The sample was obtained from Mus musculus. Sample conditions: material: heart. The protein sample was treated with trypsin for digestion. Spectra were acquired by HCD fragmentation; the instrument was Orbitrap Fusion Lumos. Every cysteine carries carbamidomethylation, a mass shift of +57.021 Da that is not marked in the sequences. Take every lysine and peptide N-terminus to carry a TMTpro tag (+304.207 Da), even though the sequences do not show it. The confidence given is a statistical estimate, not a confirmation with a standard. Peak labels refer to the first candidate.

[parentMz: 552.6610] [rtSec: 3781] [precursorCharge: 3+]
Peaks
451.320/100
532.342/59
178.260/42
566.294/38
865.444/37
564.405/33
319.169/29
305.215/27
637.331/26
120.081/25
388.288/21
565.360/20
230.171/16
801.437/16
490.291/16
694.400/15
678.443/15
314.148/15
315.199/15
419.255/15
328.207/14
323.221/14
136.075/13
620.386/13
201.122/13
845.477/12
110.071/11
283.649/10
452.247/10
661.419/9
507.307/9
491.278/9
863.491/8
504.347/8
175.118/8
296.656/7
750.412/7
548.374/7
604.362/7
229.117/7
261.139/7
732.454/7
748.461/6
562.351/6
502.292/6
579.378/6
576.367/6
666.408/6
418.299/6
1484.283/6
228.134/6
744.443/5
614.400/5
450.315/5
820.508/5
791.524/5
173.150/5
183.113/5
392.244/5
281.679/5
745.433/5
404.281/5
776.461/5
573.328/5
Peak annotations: {"451.32": "y1", "564.41": "y2", "678.44": "y3", "791.52": "y4", "452.25": "b1", "566.29": "b2", "637.33": "b3", "750.41": "b4", "865.44": "b5", "661.42": "y3-NH3", "502.29": "b2-CH4SO", "305.22": "cleaved tag"}
Possible peptides:
#1 M(ox)NALDLNLK [99%]
Elemental formula: C60[13C]14H128N14[15N]4O21S; Calculated mass: 1654.9573 Da; Error: +2.3 ppm; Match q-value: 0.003; From protein: Heme oxygenase 2 (Hmox2, O70252); Position in protein: 205-213; Protein's organism: Mus musculus; Measured neutral mass: 1654.961 Da